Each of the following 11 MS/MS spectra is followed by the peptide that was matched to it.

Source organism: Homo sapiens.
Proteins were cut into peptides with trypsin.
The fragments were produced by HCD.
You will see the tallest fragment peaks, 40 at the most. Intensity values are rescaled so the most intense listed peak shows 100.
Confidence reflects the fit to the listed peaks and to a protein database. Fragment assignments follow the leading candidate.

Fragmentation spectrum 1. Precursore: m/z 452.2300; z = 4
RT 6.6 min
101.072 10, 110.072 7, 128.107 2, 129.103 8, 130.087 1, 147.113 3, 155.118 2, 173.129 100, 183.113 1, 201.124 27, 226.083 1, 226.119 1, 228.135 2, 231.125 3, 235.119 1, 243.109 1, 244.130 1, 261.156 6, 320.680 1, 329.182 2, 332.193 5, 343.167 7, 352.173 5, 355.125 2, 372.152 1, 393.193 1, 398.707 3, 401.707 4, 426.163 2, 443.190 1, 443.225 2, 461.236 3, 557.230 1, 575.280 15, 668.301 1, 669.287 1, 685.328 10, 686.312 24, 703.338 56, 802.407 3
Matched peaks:
ion	m/z
y(1) +K	147.113
y(2) +N	261.156
y(3) +A	332.193
y(4) +E	461.236
y(4)²⁺	231.125
y(5) +N	575.280
y(6) +Q	703.338
y(6)²⁺	352.173
y(7) +V	802.407
y(7)²⁺	401.707
y(1)-H2O	129.103
y(1)-NH3	130.087
y(2)-NH3	244.130
y(4)-H2O	443.225
y(6)-H2O	685.328
y(6)-NH3	686.312
y(6)-H2O²⁺	343.167
y(7)-NH3²⁺	393.193
internal-TV-CO	173.129
internal-TV-H2O	183.113
internal-TV	201.124
internal-VQ	228.135
internal-QN	243.109
internal-TVQ	329.182
internal-QNE	372.152
internal-QNEA	443.190
immonium Q	101.072
immonium H	110.072
Candidate sequences:
#1 [Carbamyl]-VKAHYGGFTVQNEANK (0.90)
Mass error: +2.9 ppm | Explained intensity: 94%

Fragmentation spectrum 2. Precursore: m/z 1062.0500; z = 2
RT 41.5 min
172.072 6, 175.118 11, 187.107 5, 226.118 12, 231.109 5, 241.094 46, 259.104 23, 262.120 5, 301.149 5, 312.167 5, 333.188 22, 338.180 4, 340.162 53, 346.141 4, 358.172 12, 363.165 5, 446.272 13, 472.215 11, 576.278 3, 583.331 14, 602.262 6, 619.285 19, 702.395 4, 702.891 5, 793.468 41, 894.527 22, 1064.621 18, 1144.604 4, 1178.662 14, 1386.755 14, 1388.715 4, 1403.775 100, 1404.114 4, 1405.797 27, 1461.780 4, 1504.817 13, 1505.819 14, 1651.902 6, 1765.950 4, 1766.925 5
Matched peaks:
ion	m/z
y(1) +R	175.118
y(3) +AS	333.188
y(4) +I	446.272
y(5) +H	583.331
y(7) +PL	793.468
y(10) +GIT	1064.621
y(11) +N	1178.662
y(13) +PQ	1403.775
y(13)²⁺	702.395
y(14) +T	1504.817
y(15) +F	1651.902
y(16) +N	1765.950
b(2) +[Carbamyl]-GA	172.072
b(3) +S	259.104
b(4) +V	358.172
b(5) +N	472.215
b(6) +F	619.285
y(13)-NH3	1386.755
b(3)-H2O	241.094
b(4)-H2O	340.162
b(6)-NH3	602.262
a(3)	231.109
internal-SV	187.107
internal-PQ	226.118
internal-NF	262.120
internal-SVN	301.149
internal-NFT	363.165
y(13)²⁺ iso1	702.891
y(14) iso1	1505.819
Candidate sequences:
#1 [Carbamyl]-GASVNFTPQNGITPLHIASR (0.99)
Mass error: -3.1 ppm | Explained intensity: 86%

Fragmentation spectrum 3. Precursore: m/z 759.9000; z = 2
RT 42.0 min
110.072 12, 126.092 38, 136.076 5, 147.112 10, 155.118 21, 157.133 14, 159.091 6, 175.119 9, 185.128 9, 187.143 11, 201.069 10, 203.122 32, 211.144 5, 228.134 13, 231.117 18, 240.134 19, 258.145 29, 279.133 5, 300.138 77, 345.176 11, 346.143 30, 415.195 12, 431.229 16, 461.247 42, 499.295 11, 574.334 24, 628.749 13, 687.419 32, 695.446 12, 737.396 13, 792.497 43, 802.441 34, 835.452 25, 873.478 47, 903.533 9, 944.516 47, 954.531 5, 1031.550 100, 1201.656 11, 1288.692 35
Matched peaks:
ion	m/z
y(1) +R	175.119
y(4) +SQA	461.247
y(5) +I	574.334
y(6) +L	687.419
y(7) +D	802.441
y(8) +A	873.478
y(9) +A	944.516
y(10) +S	1031.550
y(11) +K[Acetyl]	1201.656
y(12) +S	1288.692
b(2) +VM	231.117
b(3)-H2O	300.138
a(2)	203.122
internal-SK[Acetyl]-H2O	240.134
internal-SK[Acetyl]	258.145
internal-SK[Acetyl]S	345.176
immonium K(ac)-NH3	126.092
Candidate sequences:
#1 VMSK[Acetyl]SAADLISQAR (0.99)
Mass error: -1.1 ppm | Explained intensity: 66%

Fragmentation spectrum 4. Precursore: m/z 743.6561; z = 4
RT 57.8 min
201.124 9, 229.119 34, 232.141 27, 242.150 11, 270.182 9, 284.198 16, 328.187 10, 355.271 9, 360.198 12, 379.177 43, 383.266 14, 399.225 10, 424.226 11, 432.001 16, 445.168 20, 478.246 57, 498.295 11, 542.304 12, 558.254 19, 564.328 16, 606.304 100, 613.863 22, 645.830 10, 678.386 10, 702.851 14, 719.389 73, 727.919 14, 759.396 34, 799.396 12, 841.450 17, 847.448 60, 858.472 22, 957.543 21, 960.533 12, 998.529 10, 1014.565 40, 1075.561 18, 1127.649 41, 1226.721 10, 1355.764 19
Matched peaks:
ion	m/z
y(2) +GR	232.141
y(3) +M[Oxidation]	379.177
y(4) +V	478.246
y(5) +Q	606.304
y(6) +I	719.389
y(6)²⁺	360.198
y(7) +Q	847.448
y(7)²⁺	424.226
y(8) +I	960.533
y(9) +D	1075.561
y(11)²⁺ +SQ	645.830
y(12)²⁺ +N	702.851
b(3) +LGL	284.198
b(4) +V	383.266
b(8)	858.472
b(9) +V	957.543
b(10) +G	1014.565
b(11) +I	1127.649
b(12) +V	1226.721
b(13) +E	1355.764
y(5)-CH4SO	542.304
b(8)-NH3	841.450
a(4)	355.271
internal-VE-CO	201.124
internal-VE	229.119
internal-IQ	242.150
internal-GLV	270.182
internal-VEV	328.187
internal-GIVE	399.225
internal-NSQD	445.168
Candidate sequences:
#1 LGLVFDNVVGIVEVINSQDIQIQVM[Oxidation]GR (0.99)
Mass error: +3.5 ppm | Explained intensity: 82%

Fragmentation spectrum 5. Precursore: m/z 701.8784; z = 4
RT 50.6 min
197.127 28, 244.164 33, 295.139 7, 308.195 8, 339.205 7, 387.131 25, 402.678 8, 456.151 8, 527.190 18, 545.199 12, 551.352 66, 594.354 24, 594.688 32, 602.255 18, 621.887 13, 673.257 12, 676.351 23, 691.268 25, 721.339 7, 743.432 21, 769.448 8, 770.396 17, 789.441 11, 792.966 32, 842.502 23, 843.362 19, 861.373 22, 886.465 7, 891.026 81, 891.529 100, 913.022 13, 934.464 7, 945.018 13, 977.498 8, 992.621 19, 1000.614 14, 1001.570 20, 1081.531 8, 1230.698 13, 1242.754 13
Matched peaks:
ion	m/z
y(2) +PK	244.164
y(5) +PPL	551.352
y(9)	992.621
y(11) +HI	1242.754
y(11)²⁺	621.887
y(13)²⁺ +GW	743.432
y(14)²⁺ +V	792.966
y(15)²⁺ +V	842.502
y(16)²⁺ +P	891.026
y(16)³⁺	594.354
b(7)	691.268
b(9) +LG	861.373
b(4)-H2O	387.131
b(6)-H2O	545.199
b(7)-H2O	673.257
b(9)-H2O	843.362
internal-PV	197.127
internal-PPL	308.195
internal-PVVGWH	676.351
y(16)³⁺ iso1	594.688
y(16)²⁺ iso1	891.529
Candidate sequences:
#1 EGAM[Oxidation]SAQLGYPVVGWHIANKKPPLPK (0.90)
Mass error: +0.1 ppm | Explained intensity: 75%

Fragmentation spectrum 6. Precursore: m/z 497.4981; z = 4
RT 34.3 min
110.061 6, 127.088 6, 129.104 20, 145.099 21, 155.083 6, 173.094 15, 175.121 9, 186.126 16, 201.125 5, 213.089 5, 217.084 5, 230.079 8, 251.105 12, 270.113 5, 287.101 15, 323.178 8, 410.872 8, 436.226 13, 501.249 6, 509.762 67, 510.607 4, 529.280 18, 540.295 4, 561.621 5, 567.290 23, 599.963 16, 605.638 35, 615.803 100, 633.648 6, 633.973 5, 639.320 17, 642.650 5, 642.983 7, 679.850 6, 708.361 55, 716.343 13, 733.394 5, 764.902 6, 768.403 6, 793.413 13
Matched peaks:
ion	m/z
y(1) +R	175.121
y(5)²⁺	323.178
y(7)²⁺ +PE	436.226
y(8)²⁺ +F	509.762
y(10)²⁺ +PD	615.803
y(10)³⁺	410.872
y(11)²⁺ +K	679.850
y(12)²⁺ +G	708.361
y(13)²⁺ +L	764.902
y(14)²⁺ +G	793.413
y(14)³⁺	529.280
y(15)³⁺ +N	567.290
y(16)³⁺ +D	605.638
y(17)³⁺ +T	639.320
b(2) +AT	173.094
y(8)-NH3²⁺	501.249
b(2)-H2O	155.083
b(3)-H2O	270.113
a(2)	145.099
internal-GK	186.126
internal-PD	213.089
internal-TD	217.084
internal-DN	230.079
internal-DNG	287.101
Candidate sequences:
#1 ATDNGLGKPDFPEANRER (0.99)
Mass error: +3.9 ppm | Explained intensity: 79%

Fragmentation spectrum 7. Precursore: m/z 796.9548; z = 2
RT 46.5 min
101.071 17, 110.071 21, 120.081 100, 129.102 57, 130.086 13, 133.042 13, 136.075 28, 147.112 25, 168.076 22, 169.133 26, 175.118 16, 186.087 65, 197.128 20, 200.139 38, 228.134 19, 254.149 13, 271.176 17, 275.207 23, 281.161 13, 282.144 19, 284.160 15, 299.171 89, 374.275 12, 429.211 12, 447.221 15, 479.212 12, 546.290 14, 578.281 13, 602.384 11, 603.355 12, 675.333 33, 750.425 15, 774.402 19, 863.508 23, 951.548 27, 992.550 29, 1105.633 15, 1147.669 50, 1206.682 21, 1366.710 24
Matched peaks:
ion	m/z
y(1) +K	147.112
y(2) +K	275.207
y(3) +V	374.275
y(5) +EV	602.384
y(8) +SYV	951.548
y(10) +PV	1147.669
b(2) +QG	186.087
b(3) +I	299.171
y(1)-H2O	129.102
y(1)-NH3	130.086
b(2)-H2O	168.076
b(3)-H2O	281.161
b(3)-NH3	282.144
b(4)-NH3	429.211
a(1)	101.071
a(3)	271.176
internal-PV-CO	169.133
internal-PV	197.128
internal-PVS	284.160
internal-PVSY	447.221
internal-SYVE	479.212
internal-PVSYV	546.290
internal-PVSYVE	675.333
immonium F	120.081
immonium Y	136.075
Candidate sequences:
#1 QGIFPVSYVEVVKK (0.99)
Mass error: -1.5 ppm | Explained intensity: 72%

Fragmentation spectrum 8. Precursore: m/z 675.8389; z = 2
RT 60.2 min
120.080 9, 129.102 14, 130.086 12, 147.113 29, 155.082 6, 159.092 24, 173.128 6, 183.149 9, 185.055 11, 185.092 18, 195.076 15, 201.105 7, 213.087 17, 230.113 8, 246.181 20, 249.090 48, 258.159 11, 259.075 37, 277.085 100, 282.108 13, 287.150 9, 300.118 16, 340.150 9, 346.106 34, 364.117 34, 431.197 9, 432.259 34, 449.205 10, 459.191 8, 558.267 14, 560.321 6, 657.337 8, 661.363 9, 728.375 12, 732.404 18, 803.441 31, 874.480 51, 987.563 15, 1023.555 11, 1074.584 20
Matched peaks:
ion	m/z
y(1) +K	147.113
y(2) +V	246.181
y(3) +W	432.259
y(4) +Q	560.321
y(5) +T	661.363
y(6) +A	732.404
y(7) +A	803.441
y(8) +A	874.480
y(9) +I	987.563
y(10) +S	1074.584
b(2) +M[Oxidation]E	277.085
b(3) +S	364.117
y(1)-H2O	129.102
y(1)-NH3	130.086
b(2)-CH4SO	213.087
b(2)-H2O	259.075
b(3)-CH4SO	300.118
b(3)-H2O	346.106
b(4)-H2O	459.191
a(2)	249.090
internal-TQ	230.113
immonium W	159.092
Candidate sequences:
#1 M[Oxidation]ESIAAATQWVK (0.99)
Mass error: -1.3 ppm | Explained intensity: 76%

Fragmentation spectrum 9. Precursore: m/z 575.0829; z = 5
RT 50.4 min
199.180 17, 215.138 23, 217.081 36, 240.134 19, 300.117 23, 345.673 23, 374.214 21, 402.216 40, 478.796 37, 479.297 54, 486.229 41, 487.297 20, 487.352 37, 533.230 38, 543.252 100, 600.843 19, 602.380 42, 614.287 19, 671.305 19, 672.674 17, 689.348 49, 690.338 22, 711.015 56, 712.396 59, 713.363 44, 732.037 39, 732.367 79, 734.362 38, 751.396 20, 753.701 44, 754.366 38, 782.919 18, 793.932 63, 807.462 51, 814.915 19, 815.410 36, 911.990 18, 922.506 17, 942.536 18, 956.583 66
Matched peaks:
ion	m/z
y(3) +QAR	374.214
y(4) +L	487.297
y(13)²⁺	814.915
y(18)³⁺	734.362
b(6)	486.229
b(7) +G	543.252
b(8) +A	614.287
b(9) +G	671.305
y(13)-CH4SO²⁺	782.919
y(13)²⁺ iso1	815.410
Candidate sequences:
#1 KGGGEGGAGADEEKEQSHRPFLM[Oxidation]LQAR (0.90)
Mass error: +1.8 ppm | Explained intensity: 23%

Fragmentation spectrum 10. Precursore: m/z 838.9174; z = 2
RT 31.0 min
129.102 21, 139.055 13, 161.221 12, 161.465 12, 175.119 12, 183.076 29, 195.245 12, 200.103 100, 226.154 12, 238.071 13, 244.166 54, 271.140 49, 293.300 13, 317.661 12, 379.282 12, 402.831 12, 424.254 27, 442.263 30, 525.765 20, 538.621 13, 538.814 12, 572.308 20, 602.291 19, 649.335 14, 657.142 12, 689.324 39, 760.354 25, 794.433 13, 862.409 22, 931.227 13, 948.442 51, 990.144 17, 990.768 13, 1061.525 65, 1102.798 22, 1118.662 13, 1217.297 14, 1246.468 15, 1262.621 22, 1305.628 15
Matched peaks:
ion	m/z
y(2) +PK	244.166
y(4) +PT	442.263
y(5) +C[Carbamidomethyl]	602.291
y(6) +S	689.324
y(7) +A	760.354
y(9) +ST	948.442
y(10) +L	1061.525
y(12) +SR[Deamidated]	1305.628
b(2) +AQ	200.103
b(3) +A	271.140
y(1)-H2O	129.102
y(2)-H2O	226.154
y(4)-H2O	424.254
b(2)-NH3	183.076
Candidate sequences:
#1 AQATSR[Deamidated]LSTASC[Carbamidomethyl]PTPK (0.99)
Mass error: +0.2 ppm | Explained intensity: 59%

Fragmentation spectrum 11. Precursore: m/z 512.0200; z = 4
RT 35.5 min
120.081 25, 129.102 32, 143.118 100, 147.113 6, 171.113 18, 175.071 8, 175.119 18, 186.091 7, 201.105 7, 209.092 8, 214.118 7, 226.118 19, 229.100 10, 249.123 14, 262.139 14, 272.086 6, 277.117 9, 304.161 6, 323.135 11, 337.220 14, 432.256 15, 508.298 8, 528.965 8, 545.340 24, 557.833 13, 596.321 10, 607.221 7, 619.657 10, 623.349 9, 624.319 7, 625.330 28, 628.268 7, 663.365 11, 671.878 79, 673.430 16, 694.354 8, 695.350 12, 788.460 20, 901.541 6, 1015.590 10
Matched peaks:
ion	m/z
y(1) +R	175.119
y(2) +E	304.161
y(3) +K	432.256
y(4) +L	545.340
y(5) +K	673.430
y(5)²⁺	337.220
y(6) +D	788.460
y(7) +L	901.541
y(8) +N	1015.590
y(8)²⁺	508.298
y(9)²⁺ +V	557.833
y(10)²⁺ +M	623.349
y(11)²⁺ +P	671.878
b(2) +GL	171.113
b(17)³⁺	624.319
a(2)	143.118
internal-SS	175.071
internal-PM-CO	201.105
internal-VN	214.118
internal-PM	229.100
Candidate sequences:
#1 GLSSDN[Deamidated]KPMVNLDKLKER (0.98)
Mass error: -5.6 ppm | Explained intensity: 61%